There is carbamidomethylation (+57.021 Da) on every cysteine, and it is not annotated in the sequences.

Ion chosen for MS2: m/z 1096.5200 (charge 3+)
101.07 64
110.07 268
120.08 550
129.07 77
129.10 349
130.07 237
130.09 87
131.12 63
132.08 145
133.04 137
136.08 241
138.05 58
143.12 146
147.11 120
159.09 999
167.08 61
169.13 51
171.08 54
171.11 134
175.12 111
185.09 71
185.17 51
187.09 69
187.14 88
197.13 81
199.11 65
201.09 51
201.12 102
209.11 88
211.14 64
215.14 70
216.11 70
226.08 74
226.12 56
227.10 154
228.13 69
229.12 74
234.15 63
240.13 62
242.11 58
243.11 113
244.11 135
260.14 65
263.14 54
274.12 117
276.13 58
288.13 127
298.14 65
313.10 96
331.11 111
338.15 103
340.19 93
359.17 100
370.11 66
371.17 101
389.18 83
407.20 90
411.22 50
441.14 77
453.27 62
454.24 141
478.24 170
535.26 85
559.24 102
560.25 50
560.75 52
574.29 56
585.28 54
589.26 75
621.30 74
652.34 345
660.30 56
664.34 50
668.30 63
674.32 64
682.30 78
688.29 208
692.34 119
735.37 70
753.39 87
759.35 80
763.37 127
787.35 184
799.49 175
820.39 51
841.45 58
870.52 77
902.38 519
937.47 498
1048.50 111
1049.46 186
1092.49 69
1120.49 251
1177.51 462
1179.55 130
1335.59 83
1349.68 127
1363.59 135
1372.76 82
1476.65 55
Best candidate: RSDAEEVDFAGWLCSTIGLNQPSTPTHAAGV picked at isotope +1 (confidence 90%)
Mods: only the fixed ones; Chemical formula: C141H216N40O49S; Theoretical neutral mass: 3285.5361 Da; Intensity explained: 64%; From protein: Dual specificity mitogen-activated protein kinase kinase 1 (MAP2K1, Q02750); Protein positions: 363-393; Protein's organism: Homo sapiens; Residues the ladder does not order: R1-D3, A4-E5, C14-I17, G18-Q21, P22-S23, P25-T26, H27-V31
Ion assignments:
159.09  W immonium
120.08  F immonium
902.38  b8
937.47  y10
1177.51  b11
652.34  y7
110.07  H immonium
1120.49  b10
688.29  b6
1049.46  b9
787.35  b7
478.24  int. PTHAA
143.12  int. IG-CO
454.24  y5
133.04  C(cam) immonium
1363.59  b12
244.11  int. GW
171.11  int. IG
1349.68  y14
274.12  int. LC
243.11  int. NQ
1048.50  y11-NH3
201.12  int. EV-CO
559.24  b5
359.17  b3
407.20  int. PTHA
187.14  int. TI-CO
753.39  y8
535.26  int. PTHAAG
1335.59  a12
197.13  int. TI-H2O
682.30  b12²⁺
129.07  int. AG
589.26  b11²⁺
621.30  int. PSTPTH
229.12  int. EV
185.09  int. PS
216.11  int. GW-CO
215.14  int. TI
735.37  y8-H2O
228.13  y3-H2O
1092.49  a10
199.11  int. TP
101.07  Q immonium
167.08  int. PS-H2O
276.13  int. FAG
226.12  int. QP
660.30  a6
1476.65  b13
560.75  b10²⁺
201.09  int. AE

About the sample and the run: The biological material was derived from Homo sapiens. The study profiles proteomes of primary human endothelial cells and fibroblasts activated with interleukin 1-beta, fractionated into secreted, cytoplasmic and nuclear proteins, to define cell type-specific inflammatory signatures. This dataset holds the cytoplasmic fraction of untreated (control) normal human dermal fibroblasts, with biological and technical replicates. Experimental condition: material: primary fibroblasts; treatment: untreated control; extract: cytoplasmic fraction; method: LC-MS/MS data-dependent, Q Exactive, label-free. The fragments were produced by HCD.